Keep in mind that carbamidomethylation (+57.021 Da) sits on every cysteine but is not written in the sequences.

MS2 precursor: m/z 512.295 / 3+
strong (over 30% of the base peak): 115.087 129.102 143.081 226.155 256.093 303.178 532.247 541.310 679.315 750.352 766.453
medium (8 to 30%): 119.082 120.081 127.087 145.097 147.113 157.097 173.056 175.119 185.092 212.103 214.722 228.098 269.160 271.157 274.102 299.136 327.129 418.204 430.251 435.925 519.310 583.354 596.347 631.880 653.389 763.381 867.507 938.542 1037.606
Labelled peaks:
175.119 y1
541.310 y5
271.157 y5^2
766.453 y7
867.507 y8
938.542 y9
1037.606 y10
519.310 y10^2
653.389 y12^2
435.925 y12^3
143.081 b2
596.347 y11-NH3^2
212.103 b3-H2O
115.087 a2
Peptide: AASPK(carb)VATPKPATPR
Match confidence: moderate, 80%
Precursor neutral mass: 1533.863 Da

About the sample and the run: Sample source (organism): Dreissena polymorpha. The peptides come from proteins digested with trypsin. Measurements were performed with Q Exactive as the instrument.